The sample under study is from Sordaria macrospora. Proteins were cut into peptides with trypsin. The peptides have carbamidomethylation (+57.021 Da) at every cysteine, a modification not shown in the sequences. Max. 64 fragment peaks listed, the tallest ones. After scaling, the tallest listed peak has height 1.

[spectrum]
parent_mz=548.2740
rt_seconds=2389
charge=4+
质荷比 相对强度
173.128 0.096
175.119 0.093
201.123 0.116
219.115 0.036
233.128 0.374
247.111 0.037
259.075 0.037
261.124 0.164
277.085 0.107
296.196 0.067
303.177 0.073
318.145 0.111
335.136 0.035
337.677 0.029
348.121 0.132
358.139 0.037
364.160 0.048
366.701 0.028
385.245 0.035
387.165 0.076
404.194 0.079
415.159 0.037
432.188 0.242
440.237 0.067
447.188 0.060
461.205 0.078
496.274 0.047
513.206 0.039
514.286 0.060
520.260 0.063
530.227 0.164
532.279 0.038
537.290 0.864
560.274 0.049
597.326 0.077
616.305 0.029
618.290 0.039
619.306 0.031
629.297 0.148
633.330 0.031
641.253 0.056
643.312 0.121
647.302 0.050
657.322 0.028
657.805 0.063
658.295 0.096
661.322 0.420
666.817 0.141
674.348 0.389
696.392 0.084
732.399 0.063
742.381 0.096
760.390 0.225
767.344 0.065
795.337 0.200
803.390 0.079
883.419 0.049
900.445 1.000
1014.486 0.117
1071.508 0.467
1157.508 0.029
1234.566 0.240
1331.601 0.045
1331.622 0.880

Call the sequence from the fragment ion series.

A neutral mass of 2189.067 Da follows from the precursor at m/z 548.2740 with charge 4+.

y series | from C-terminus | start H2O + H+ (19.018):
y1 175.119: +156.101 = R
y2 303.177: +128.058 = Q
y3 440.237: +137.060 = H
y4 537.290: +97.053 = P
y5 674.348: +137.058 = H
y6 803.390: +129.042 = E
y7 900.445: +97.055 = P
y8 1014.486: +114.041 = N
y9 1071.508: +57.022 = G
y10 1234.566: +163.058 = Y
y11 1331.622: +97.056 = P
Delta (MH+ - last y): 858.45 = residues not identified by this step

b ladder (N-terminus first), start = proton (1.007):
b2 201.123: +200.116 = a gap that may be L/I + S, or T + V (this step gives no order)
b4 385.245: +184.122 = a gap that may be A + L/I (this step gives no order)
b5 514.286: +129.041 = E
b6 661.322: +147.036 = M(+15.99)
b7 760.390: +99.068 = V

Given the precursor mass, the b ion at 760.390 and the y ion at 1331.622 break bonds that are 99.07 apart: V

Combined: <200.116><184.122>EM(+15.99)VVPYGNPEHPHQR. These steps give only the mass of each gap.

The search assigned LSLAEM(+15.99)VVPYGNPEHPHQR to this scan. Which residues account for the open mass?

LS weighs 200.116, for the gap of 200.116.
LA weighs 184.121, for the gap of 184.122.
Calculated mass 2189.069 Da; observed 2189.067 Da.

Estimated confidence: very strong
Fragment ions:
ion	m/z
a2	173.128
y1	175.119
b2	201.123
internal-M(+15.99)V-CO	219.115
internal-PY-CO	233.128
internal-M(+15.99)V	247.111
internal-EM(+15.99)-H2O	259.075
internal-PY	261.124
internal-EM(+15.99)	277.085
b3-H2O	296.196
y2	303.177
internal-PYG	318.145
internal-YGN	335.136
y5++	337.677
internal-AEM(+15.99)	348.121
internal-PEH	364.160
b4	385.245
internal-PYGN	432.188
y3	440.237
internal-AEM(+15.99)V	447.188
internal-LAEM(+15.99)	461.205
b5-H2O	496.274
b5	514.286
y4-NH3	520.260
p-CH4SO++++	532.279
y4	537.290
b6-CH4SO	597.326
a6	633.330
b6-H2O	643.312
y5-NH3	657.322
y11-NH3++	657.805
b6	661.322
y5	674.348
b7-CH4SO	696.392
a7	732.399
b7-H2O	742.381
b7	760.390
y6	803.390
y7-NH3	883.419
y7	900.445
y8	1014.486
y9	1071.508
y10	1234.566
y11	1331.622